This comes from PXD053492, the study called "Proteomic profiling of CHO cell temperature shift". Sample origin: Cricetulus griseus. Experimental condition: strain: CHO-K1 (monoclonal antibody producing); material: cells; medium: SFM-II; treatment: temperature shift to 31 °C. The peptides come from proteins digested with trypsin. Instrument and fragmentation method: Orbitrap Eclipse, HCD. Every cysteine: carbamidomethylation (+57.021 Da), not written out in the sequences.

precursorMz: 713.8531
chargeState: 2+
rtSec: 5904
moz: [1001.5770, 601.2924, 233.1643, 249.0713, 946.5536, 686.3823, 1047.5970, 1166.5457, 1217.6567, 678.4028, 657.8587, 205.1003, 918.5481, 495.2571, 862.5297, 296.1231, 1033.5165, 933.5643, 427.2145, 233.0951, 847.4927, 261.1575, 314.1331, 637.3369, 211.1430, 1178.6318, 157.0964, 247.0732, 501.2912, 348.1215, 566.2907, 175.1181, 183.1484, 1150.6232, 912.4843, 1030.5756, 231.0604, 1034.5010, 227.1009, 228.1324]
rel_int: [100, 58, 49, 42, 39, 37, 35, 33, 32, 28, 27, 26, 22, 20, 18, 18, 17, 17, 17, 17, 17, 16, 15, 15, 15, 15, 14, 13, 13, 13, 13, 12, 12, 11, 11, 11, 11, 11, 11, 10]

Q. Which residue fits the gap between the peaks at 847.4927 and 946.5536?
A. The peaks are 99.0609 apart, matching valine (V) with residue mass 99.0684.

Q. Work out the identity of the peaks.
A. 249.0713 -> y(2); 1166.5457 -> y(10); 261.1575 -> b(2); 637.3369 -> b(5); 847.4927 -> b(7); 946.5536 -> b(8); 1047.5970 -> b(9); 1178.6318 -> b(10); 231.0604 -> y(2)-H2O; 1030.5756 -> b(9)-NH3; 233.1643 -> a(2); 918.5481 -> a(8); 348.1215 -> internal TMD

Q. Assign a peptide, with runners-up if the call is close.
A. LFGYRPLVTMDD
Probability: 99%

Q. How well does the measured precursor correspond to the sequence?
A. Theoretical m/z 713.8554; mass error -3.2 ppm.